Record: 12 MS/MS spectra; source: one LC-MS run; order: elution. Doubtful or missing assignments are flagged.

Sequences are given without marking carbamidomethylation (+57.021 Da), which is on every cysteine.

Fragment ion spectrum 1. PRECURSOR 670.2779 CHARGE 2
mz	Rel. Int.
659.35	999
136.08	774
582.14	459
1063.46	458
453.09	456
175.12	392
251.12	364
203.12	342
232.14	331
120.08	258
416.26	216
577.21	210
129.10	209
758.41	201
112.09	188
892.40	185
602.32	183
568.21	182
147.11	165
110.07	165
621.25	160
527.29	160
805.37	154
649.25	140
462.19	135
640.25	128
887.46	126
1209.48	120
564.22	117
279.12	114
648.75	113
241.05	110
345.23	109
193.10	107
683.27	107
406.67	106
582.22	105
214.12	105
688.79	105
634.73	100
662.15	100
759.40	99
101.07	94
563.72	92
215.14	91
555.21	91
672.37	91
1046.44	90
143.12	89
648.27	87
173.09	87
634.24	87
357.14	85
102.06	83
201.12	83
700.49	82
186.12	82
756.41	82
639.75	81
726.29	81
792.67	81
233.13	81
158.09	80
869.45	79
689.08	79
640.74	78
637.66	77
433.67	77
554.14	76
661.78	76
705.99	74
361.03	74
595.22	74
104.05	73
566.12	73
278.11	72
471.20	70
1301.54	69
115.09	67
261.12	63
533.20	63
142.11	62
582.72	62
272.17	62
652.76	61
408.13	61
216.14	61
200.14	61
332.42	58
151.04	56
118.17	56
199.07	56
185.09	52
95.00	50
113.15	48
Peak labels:
y_1 175.12
y_2 232.14
y_3 345.23
y_4 416.26
y_6 602.32
y_7 659.35
y_8 758.41
y_9 887.46
y_11²⁺ 563.72
b_2 214.12
b_4 453.09
b_5 582.14
y_1-NH3 158.09
y_5-H2O 527.29
y_9-H2O 869.45
y_11-NH3²⁺ 555.21
a_2 186.12
a_5 554.14
E immonium 102.06
R-NH3 immonium 112.09
y_11²⁺ 13C 564.22
Putative peptide: VNADEVGGEALGR with an iron(III) ion in place of three protons (+52.911 Da) (unlocalised) (confidence 90%)

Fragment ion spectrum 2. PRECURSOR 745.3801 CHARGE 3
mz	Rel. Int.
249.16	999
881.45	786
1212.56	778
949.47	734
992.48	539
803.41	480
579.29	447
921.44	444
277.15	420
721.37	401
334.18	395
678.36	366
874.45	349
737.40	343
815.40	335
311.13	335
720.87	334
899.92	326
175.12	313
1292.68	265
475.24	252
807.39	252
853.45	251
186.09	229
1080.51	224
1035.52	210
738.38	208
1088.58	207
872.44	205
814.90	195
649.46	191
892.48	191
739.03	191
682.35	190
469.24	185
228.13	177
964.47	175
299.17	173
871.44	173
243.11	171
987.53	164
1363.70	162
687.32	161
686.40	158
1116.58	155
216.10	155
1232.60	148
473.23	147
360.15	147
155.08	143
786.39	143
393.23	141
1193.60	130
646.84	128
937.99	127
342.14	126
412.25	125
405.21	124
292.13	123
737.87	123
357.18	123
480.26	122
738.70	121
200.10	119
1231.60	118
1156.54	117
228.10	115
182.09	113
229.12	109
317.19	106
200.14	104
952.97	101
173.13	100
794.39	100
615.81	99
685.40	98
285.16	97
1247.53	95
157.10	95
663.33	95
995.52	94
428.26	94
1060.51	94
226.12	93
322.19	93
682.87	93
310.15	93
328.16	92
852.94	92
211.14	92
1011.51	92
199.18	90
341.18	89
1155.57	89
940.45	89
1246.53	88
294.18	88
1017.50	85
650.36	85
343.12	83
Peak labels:
y_1 175.12
y_3 317.19
y_4 480.26
y_6 650.36
y_7 737.40
y_8 874.45
y_9 987.53
y_10 1088.58
y_12 1292.68
y_12²⁺ 646.84
y_13 1363.70
y_13²⁺ 682.35
y_15²⁺ 803.41
y_16²⁺ 852.94
y_17²⁺ 881.45
y_18²⁺ 937.99
b_4 360.15
b_5 473.23
y_14-NH3²⁺ 737.87
y_17-H2O²⁺ 872.44
b_3-H2O 228.10
b_4-H2O 342.14
b_4-NH3 343.12
internal NLG 285.16
internal AVY 334.18
internal AVYA 405.21
y_14-NH3²⁺ 13C 738.38
Putative peptide: GSTNLGVNQAGFTLHSAVYAAR (confidence 99%)
Calculated mass: 2233.1240 Da; Precursor mass error: -2.5 ppm; Protein's organism: Mus musculus

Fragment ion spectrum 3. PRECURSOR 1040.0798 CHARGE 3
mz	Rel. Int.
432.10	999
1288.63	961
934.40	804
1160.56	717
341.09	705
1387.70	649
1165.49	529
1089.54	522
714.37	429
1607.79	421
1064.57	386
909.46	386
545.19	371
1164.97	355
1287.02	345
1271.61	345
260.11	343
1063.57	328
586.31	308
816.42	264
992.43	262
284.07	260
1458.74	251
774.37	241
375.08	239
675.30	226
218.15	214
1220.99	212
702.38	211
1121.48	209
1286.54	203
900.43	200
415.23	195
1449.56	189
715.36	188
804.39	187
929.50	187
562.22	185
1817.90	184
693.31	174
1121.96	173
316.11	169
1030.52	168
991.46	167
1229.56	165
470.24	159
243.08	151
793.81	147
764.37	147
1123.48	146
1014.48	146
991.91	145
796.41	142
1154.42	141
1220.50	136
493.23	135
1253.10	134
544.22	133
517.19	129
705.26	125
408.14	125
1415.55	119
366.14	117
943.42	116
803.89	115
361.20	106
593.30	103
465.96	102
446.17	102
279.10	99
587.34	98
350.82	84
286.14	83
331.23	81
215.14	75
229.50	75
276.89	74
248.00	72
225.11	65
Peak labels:
y_12²⁺ 693.31
y_18²⁺ 1164.97
y_20²⁺ 1287.02
b_5 544.22
Putative peptide: M(+15.99)PNQGEDCYFYFYSTCAKGDSCPFR isolated at M+2 (confidence 20%); else M(+15.99)PN(+0.98)QGEDCYFYFYSTCAKGDSCPFR isolated at M+1 (confidence 5%); else none of these (confidence 75%)
The extra dalton could be deamidation or an isotope peak.

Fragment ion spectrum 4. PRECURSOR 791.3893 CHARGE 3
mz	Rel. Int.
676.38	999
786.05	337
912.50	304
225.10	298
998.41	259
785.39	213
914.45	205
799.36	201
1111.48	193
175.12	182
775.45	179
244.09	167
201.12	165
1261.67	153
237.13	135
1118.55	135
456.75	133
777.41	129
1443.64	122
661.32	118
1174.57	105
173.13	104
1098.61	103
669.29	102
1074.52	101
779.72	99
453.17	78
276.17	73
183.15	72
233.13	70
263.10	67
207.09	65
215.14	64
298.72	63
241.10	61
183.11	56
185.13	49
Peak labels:
y_1 175.12
y_6 676.38
y_7 775.45
y_8 912.50
y_8²⁺ 456.75
y_10 1098.61
y_11 1261.67
b_2 225.10
b_9 998.41
b_10 1111.48
b_14²⁺ 799.36
b_2-H2O 207.09
precursor-H2O³⁺ 785.39
internal AI 185.13
internal VH 237.13
Putative peptide: HSTELEDDAIYSVHVPAGLYR (confidence 90%)
Calculated mass: 2371.1444 Da; Precursor mass error: +0.7 ppm; Protein's organism: Mus musculus

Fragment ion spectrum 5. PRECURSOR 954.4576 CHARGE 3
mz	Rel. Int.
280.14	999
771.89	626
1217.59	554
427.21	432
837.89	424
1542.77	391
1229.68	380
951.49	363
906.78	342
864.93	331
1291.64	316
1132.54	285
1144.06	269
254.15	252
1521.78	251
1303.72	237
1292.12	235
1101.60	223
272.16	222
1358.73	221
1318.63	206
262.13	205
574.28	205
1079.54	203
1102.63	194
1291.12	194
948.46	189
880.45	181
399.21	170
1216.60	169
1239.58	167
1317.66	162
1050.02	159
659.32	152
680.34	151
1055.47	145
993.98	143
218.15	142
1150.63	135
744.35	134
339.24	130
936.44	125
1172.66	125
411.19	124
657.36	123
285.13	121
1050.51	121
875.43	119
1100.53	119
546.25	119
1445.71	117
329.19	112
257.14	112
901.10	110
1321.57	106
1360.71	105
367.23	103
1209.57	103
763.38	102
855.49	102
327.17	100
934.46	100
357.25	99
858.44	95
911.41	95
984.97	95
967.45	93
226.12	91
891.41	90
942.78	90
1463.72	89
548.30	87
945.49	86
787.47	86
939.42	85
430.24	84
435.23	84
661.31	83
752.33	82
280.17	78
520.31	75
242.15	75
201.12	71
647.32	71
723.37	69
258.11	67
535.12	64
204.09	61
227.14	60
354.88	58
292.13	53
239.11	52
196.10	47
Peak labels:
y_3 329.19
y_4 430.24
y_6 680.34
y_8 880.45
y_9 951.49
y_10 1079.54
y_11 1216.60
y_12 1317.66
y_12²⁺ 659.32
y_13 1445.71
y_13²⁺ 723.37
y_14 1542.77
y_14²⁺ 771.89
y_15²⁺ 864.93
y_18²⁺ 1050.02
y_19²⁺ 1100.53
y_20²⁺ 1144.06
y_21²⁺ 1217.59
y_22²⁺ 1291.12
b_3 280.14
b_4 427.21
b_5 574.28
b_6 661.31
b_8 875.43
b_10 1132.54
b_11 1318.63
b_15²⁺ 891.41
y_9-NH3 934.46
y_17-NH3²⁺ 984.97
b_3-H2O 262.13
b_7-H2O 744.35
b_13-H2O²⁺ 763.38
a_4 399.21
precursor-NH3³⁺ 948.46
internal SI 201.12
internal PQ 226.12
internal TH 239.11
internal LQ 242.15
internal ASI-H2O 254.15
internal HF-CO 257.14
internal QE 258.11
internal ASI 272.16
internal HF 285.13
internal PQT 327.17
Putative peptide: AAHFFSTLQEWPQTHQASISYTGPR isolated at M+1 (confidence 90%)
Calculated mass: 2859.3729 Da; Protein's organism: Mus musculus

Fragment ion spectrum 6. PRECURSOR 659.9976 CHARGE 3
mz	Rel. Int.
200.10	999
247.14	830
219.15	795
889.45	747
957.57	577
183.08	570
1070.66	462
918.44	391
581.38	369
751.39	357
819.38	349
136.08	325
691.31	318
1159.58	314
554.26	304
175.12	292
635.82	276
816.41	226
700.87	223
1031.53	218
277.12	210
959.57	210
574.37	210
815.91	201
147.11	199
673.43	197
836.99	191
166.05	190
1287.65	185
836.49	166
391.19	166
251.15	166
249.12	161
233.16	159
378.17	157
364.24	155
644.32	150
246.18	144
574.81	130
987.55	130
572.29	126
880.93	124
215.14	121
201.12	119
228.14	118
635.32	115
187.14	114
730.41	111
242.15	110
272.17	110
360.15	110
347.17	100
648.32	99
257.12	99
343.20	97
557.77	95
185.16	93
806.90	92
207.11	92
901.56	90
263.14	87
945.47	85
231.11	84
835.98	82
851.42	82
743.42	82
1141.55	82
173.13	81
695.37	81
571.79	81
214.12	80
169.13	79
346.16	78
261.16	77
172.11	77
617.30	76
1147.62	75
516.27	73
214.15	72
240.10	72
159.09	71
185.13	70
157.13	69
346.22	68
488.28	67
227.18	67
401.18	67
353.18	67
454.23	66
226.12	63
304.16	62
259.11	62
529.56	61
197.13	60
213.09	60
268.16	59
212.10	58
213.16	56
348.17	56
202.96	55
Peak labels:
y_1 175.12
y_2 304.16
y_3 391.19
y_4 554.26
y_5 691.31
y_5²⁺ 346.16
y_6 819.38
y_7 918.44
y_8 1031.53
y_8²⁺ 516.27
y_9 1159.58
y_10 1287.65
y_10²⁺ 644.32
y_11²⁺ 700.87
y_12²⁺ 751.39
y_13²⁺ 815.91
y_14²⁺ 889.45
b_2 200.10
b_3 347.17
y_6-H2O²⁺ 401.18
y_9-NH3²⁺ 571.79
y_10-H2O²⁺ 635.32
y_10-NH3²⁺ 635.82
y_13-H2O²⁺ 806.90
y_14-NH3²⁺ 880.93
b_2-NH3 183.08
a_2 172.11
internal LV-CO 185.16
internal TL-CO 187.14
internal TL-H2O 197.13
internal LV 213.16
internal LQ-CO 214.15
internal TL 215.14
internal VQ 228.14
internal LQ 242.15
internal FE-CO 249.12
internal QQ 257.12
internal FE-H2O 259.11
internal FE 277.12
internal TLQ 343.20
internal FET-H2O 360.15
internal FET 378.17
Y immonium 136.08
y_9-NH3²⁺ 13C 572.29
y_13²⁺ 13C 816.41
Putative peptide: AQFETLQQLVQHYSER isolated at M+1 (confidence 90%)
Calculated mass: 1975.9752 Da; Protein's organism: Mus musculus

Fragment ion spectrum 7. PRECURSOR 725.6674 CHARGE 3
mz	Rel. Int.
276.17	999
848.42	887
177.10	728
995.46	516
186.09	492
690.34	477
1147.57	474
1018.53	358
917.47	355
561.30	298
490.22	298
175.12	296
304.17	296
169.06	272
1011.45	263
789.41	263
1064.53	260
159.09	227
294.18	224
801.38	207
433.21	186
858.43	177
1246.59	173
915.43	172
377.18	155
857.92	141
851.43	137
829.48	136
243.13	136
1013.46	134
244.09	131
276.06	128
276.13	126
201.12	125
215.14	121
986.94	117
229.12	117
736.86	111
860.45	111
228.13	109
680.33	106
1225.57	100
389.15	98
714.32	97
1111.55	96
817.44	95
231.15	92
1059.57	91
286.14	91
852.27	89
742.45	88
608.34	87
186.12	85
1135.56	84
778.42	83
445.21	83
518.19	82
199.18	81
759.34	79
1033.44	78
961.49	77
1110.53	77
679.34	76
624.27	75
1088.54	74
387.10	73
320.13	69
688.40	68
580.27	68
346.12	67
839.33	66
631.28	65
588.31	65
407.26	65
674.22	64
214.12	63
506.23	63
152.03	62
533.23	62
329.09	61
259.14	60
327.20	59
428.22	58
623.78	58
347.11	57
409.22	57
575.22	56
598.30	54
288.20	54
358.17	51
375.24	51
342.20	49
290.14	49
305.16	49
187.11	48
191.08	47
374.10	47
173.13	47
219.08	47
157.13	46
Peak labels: -
Putative peptide: none found

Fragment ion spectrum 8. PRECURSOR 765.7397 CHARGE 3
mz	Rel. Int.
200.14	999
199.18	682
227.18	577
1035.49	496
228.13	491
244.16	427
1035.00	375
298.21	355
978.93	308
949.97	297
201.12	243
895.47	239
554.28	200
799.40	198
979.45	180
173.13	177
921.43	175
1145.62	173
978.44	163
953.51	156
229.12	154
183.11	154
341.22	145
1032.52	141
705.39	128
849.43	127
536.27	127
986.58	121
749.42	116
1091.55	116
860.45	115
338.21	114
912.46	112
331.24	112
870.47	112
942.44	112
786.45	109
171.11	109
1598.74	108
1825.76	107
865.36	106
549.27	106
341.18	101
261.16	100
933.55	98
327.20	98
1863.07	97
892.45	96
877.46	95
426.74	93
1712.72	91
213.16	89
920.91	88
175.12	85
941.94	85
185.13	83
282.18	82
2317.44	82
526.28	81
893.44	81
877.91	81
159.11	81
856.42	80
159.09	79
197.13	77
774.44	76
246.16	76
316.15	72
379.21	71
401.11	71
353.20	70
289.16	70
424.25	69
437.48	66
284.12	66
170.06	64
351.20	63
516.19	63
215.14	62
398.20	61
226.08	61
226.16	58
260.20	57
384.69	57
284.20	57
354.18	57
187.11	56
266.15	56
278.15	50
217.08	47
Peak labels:
y_2 260.20
y_3 331.24
y_9 953.51
y_15²⁺ 799.40
y_17²⁺ 892.45
y_18²⁺ 949.97
y_20²⁺ 1035.00
y_21²⁺ 1091.55
b_2 227.18
b_3 298.21
a_2 199.18
internal LAV 284.20
Putative peptide: ILAVN(+0.98)SVGLEDVMHEDAVAALK (confidence 85%); else none of these (confidence 15%)
Calculated mass: 2294.1828 Da; Precursor mass error: +6.3 ppm

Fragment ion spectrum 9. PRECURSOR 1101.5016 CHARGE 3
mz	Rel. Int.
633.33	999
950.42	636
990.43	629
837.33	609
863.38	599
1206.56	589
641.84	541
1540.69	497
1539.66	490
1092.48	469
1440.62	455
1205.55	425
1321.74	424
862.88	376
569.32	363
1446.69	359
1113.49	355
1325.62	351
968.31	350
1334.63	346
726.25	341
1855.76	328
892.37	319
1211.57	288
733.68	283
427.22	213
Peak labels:
y_5 633.33
y_9 1092.48
y_10 1205.55
y_12 1446.69
b_9 990.43
b_13 1440.62
b_14 1539.66
b_16²⁺ 862.88
b_17 1855.76
y_5-CH4SO 569.32
b_16²⁺ 13C 863.38
y_10 13C 1206.56
Putative peptide: HGFETGDFVSFSEVQGMIQLNGCQPM(+15.99)EIK isolated at M+1 (confidence 75%); else HGFETGDFVSFSEVQ(+0.98)GMIQLNGCQPM(+15.99)EIK (confidence 5%); else HGFETGDFVSFSEVQGMIQ(+0.98)LNGCQPM(+15.99)EIK (confidence 5%)
Protein's organism: Mus musculus

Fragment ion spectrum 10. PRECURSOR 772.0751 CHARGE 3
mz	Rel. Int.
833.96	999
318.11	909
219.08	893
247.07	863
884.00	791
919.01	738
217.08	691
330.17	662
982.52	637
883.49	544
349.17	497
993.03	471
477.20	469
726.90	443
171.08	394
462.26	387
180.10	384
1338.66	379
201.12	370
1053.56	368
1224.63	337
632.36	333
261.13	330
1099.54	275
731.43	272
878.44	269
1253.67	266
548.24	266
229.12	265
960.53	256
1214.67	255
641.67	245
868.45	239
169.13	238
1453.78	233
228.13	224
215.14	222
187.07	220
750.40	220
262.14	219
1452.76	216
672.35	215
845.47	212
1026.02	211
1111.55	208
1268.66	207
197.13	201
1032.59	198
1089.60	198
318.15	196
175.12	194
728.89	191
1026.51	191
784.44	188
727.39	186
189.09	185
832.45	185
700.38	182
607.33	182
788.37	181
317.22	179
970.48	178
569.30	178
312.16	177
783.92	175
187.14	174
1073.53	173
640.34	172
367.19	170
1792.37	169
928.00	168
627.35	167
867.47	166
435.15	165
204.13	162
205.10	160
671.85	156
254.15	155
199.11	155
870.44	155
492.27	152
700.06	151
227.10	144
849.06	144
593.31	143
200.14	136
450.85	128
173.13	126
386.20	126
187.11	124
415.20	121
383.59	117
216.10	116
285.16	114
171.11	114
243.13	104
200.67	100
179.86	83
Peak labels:
y_2 262.14
y_3 349.17
y_4 462.26
y_6 632.36
y_7 731.43
y_8 845.47
y_9 982.52
y_10 1053.56
y_12 1253.67
y_12²⁺ 627.35
y_14²⁺ 726.90
y_16²⁺ 833.96
y_17²⁺ 883.49
y_18²⁺ 919.01
b_2 217.08
b_3 330.17
b_4 477.20
b_5 548.24
b_3-H2O 312.16
a_2 189.09
precursor-CH4SO³⁺ 750.40
internal M(+15.99)AV 318.15
y_17²⁺ 13C 884.00
Putative peptide: TDLM(+15.99)AVTLAQSLAHNVGIISDK isolated at M+1 (confidence 85%); else none of these (confidence 15%)
Calculated mass: 2312.2046 Da; Protein's organism: Mus musculus

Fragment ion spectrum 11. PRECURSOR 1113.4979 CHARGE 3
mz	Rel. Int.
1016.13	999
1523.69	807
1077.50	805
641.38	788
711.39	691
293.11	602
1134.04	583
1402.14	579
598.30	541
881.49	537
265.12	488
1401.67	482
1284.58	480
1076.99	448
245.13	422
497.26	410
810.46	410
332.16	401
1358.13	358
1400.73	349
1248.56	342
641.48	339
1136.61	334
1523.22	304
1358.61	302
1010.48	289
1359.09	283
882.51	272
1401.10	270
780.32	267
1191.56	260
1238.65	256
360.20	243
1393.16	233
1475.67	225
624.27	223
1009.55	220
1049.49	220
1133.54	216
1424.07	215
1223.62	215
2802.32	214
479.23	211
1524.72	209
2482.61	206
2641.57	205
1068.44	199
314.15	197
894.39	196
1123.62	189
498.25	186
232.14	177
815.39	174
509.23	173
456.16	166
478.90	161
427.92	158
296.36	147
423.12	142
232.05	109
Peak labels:
y_2 232.14
y_3 360.20
y_4 497.26
y_5 598.30
y_6 711.39
y_7 810.46
y_8 881.49
y_9 1009.55
y_12 1400.73
y_19²⁺ 1077.50
y_20²⁺ 1134.04
y_21²⁺ 1191.56
y_23²⁺ 1284.58
y_24²⁺ 1358.13
y_27²⁺ 1523.69
y_27³⁺ 1016.13
b_2 293.11
b_5 624.27
a_2 265.12
internal PF 245.13
internal PFS-H2O 314.15
internal PFS 332.16
internal PFSF 479.23
Putative peptide: YEPFSFADDIGSNN(+0.98)CGYYDLQAVLTHQGR (confidence 30%); else YEPFSFADDIGSN(+0.98)NCGYYDLQAVLTHQGR (confidence 25%); else YEPFSFADDIGSNNCGYYDLQ(+0.98)AVLTHQGR (confidence 15%); else none of these (confidence 30%)
These differ only in where the modification sits.

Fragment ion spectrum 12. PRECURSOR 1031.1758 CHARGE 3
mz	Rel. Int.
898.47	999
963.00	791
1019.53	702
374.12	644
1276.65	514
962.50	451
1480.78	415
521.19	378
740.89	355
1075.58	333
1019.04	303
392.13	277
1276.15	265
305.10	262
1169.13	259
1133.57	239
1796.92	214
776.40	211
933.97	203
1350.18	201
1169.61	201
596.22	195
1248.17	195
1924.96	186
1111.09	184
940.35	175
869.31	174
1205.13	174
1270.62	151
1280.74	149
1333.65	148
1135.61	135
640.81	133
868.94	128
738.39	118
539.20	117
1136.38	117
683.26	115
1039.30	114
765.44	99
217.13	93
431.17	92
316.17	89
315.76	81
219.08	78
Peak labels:
y_15²⁺ 898.47
y_16²⁺ 962.50
y_17²⁺ 1019.04
y_18²⁺ 1075.58
y_20²⁺ 1205.13
b_5 683.26
y_16²⁺ 13C 963.00
Putative peptide: ENEFYMQLLQQALPPEQQMLQKQEK (confidence 35%); else none of these (confidence 65%)

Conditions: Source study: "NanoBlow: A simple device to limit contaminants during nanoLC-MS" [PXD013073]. The biological material was derived from Mus musculus. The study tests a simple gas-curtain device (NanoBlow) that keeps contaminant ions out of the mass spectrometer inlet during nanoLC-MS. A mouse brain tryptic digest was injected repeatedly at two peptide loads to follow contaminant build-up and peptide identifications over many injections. Whole mouse brain lysed in SDC, reduced/alkylated, trypsin digested, HLB-SPE cleanup; Easy-nLC 1000 with 7 cm C18-AQ column, 12 or 120 min gradients, Q Exactive positive mode, top-15 DDA HCD. Experimental condition: material: brain tryptic digest; dose: 100 ng peptide injected. The proteins were cleaved with trypsin. Mass spectrometer: Q Exactive. Fragmentation method: HCD.